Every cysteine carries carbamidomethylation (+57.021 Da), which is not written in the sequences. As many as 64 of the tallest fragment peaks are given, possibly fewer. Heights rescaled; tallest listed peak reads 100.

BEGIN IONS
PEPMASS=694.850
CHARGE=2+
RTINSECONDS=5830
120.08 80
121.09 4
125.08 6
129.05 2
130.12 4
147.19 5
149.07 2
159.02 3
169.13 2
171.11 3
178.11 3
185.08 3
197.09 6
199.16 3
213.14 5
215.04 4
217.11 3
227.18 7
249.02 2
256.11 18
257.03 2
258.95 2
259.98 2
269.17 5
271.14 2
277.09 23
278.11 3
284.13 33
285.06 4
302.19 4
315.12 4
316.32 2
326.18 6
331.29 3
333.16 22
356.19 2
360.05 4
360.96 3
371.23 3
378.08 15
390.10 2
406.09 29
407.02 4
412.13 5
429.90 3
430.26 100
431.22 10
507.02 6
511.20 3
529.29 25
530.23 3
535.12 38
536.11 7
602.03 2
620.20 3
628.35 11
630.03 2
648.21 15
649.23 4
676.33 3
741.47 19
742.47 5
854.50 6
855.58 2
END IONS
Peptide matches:
1. EAGTGDPLLEATSK (prob. 90%)
Molecular formula: C58H97N15O24 | Monoisotopic mass: 1387.6831 Da | Cleavages seen: 5 of 13 | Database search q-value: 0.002 | Precursor neutral mass: 1387.685 Da | Cleavage: one end was not made by the enzyme | Residues the ladder does not order: E1-P7, A11-S13
Assigned peaks: 535.12 y5 | 406.09 y4 | 741.47 b8 | 648.21 y6 | 628.35 b7 | 536.11 y5 iso1 | 854.50 b9 | 742.47 b8 iso1 | 147.19 y1 | 649.23 y6 iso1 | 130.12 y1-NH3 | 407.02 y4 iso1 | 331.29 a4 | 855.58 b9 iso1

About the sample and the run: Protein cleavage by trypsin. Method used for fragmentation: HCD. Fragment m/z values are accurate only to about 0.5.